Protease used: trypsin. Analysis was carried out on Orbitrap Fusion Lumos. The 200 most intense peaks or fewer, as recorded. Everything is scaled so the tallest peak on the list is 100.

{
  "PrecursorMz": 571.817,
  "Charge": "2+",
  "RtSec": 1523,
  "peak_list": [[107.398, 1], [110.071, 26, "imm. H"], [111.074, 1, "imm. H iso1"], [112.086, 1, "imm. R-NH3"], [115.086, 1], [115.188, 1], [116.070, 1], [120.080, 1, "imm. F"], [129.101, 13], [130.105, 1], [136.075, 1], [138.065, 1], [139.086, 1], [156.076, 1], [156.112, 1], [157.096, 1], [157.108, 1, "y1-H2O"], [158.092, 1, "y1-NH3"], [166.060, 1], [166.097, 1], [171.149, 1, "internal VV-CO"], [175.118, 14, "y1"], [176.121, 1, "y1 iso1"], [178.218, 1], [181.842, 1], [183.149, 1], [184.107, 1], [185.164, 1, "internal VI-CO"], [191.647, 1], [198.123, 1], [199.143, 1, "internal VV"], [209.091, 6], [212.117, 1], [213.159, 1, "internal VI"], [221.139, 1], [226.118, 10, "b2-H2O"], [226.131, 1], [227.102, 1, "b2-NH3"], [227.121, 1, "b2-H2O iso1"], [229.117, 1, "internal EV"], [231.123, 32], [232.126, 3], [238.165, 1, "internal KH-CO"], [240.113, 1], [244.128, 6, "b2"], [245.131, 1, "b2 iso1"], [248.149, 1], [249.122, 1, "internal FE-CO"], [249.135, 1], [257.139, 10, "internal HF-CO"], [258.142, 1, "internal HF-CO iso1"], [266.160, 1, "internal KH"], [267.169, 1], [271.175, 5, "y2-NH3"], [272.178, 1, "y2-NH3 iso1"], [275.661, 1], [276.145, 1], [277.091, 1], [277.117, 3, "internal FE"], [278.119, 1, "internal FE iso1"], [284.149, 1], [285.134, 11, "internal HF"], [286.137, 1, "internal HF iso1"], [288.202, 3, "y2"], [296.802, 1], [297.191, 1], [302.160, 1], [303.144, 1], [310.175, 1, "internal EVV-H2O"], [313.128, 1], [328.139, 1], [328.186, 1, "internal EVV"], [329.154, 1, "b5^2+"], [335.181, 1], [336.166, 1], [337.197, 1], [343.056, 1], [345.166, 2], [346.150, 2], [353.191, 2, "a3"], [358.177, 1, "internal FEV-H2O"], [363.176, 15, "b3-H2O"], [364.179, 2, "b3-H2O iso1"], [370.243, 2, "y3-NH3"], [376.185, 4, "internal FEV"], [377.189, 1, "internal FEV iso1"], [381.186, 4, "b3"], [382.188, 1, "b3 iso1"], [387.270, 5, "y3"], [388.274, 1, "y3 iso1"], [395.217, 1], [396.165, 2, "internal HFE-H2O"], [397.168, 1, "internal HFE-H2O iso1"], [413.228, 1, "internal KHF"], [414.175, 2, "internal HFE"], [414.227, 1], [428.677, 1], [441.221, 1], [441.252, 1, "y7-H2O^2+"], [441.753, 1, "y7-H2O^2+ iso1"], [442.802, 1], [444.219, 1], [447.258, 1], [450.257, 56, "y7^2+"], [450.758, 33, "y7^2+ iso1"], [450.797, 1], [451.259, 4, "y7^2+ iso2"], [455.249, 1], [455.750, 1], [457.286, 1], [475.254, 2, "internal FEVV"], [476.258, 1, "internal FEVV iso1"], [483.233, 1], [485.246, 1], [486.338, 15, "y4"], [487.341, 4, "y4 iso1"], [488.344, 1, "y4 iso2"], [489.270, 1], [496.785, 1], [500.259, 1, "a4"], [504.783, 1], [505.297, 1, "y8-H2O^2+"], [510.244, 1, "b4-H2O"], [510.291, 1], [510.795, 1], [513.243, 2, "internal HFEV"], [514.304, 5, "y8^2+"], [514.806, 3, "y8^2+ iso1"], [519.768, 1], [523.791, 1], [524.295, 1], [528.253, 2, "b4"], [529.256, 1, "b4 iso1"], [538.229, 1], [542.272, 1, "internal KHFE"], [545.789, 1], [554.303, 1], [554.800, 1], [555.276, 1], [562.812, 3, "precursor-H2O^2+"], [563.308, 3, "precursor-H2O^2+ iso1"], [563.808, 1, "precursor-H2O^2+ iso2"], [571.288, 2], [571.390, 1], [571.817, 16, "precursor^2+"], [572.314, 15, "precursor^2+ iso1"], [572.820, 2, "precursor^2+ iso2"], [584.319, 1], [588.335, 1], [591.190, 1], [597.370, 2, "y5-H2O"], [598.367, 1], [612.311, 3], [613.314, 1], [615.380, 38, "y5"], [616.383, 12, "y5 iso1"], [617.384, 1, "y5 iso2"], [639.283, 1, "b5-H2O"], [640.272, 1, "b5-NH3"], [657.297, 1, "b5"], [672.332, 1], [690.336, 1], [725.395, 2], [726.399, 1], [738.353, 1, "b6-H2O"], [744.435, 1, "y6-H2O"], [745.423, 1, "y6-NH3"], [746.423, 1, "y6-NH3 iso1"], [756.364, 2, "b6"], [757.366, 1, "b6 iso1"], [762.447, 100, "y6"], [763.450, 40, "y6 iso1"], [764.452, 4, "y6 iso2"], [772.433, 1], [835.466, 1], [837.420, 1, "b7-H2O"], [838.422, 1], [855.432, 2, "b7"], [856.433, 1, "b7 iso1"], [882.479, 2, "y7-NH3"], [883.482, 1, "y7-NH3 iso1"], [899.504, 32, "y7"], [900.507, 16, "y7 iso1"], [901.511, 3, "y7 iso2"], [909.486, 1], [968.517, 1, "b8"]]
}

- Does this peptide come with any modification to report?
  No modifications to list.

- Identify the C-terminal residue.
  The residue is arginine (R).

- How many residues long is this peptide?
  Residues: 9.

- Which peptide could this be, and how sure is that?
  1) DKHFEVVIR - 0.99